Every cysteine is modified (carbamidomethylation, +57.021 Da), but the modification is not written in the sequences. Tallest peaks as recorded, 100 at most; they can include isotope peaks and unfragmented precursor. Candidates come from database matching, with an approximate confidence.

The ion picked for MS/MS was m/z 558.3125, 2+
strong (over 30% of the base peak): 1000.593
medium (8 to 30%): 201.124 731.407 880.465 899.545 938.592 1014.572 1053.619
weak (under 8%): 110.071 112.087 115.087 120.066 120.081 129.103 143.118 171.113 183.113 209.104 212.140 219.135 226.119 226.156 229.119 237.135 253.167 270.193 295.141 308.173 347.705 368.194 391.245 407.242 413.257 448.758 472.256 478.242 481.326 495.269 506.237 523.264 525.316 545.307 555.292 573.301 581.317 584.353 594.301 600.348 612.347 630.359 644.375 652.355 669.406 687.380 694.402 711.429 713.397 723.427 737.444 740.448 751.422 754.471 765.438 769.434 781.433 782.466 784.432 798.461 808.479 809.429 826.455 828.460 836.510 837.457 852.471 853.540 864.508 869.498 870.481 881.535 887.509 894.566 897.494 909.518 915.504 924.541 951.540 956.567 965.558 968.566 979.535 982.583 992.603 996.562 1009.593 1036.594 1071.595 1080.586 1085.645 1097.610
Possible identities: {"DIRSTPRAVT": 0.99}
Modifications: none; Elemental formula: C46H82N16O16; Theoretical neutral mass: 1114.6095 Da; Mass error: +0.9 ppm; Share of listed intensity explained: 59%; Backbone bonds with an ion: 8 of 9; Protein match: Mitochondrial prohibitin complex protein 1 (phb-1, Q9BKU4); Location: 71-80; Species: Caenorhabditis elegans; Observed mass: 1114.610 Da; Stretches of unproven order: P6-R7
Fragment ions: 120.066: y1, 219.135: y2, 644.375: y6, 731.407: y7, 887.509: y8, 1000.593: y9, 229.119: b2, 472.256: b4, 573.301: b5, 826.455: b7, 897.494: b8, 996.562: b9, 525.316: y5-H2O, 713.397: y7-H2O, 869.498: y8-H2O, 870.481: y8-NH3, 982.583: y9-H2O, 368.194: b3-NH3, 555.292: b5-H2O, 809.429: b7-NH3, 880.465: b8-NH3, 979.535: b9-NH3, 201.124: a2, 545.307: a5, 798.461: a7, 968.566: a9, 143.118: int. AV-CO, 171.113: int. AV, 270.193: int. IR, 112.087: immonium R-NH3

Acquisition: The biological material was derived from Caenorhabditis elegans. Recorded for this sample: strain: syp-4::ha(ie29); gfp::cosa-1(meIs8); genotype: HA-tagged SYP-4, GFP-tagged COSA-1; material: meiotic nuclei from germline; time: young adult (48 hours after L1); medium: peptone-enriched nematode growth medium with E. coli OP50; treatment: bait: anti-HA antibody (SYP-4::HA); extract: anti-HA immunoprecipitation, in-gel digestion. The protease used was chymotrypsin.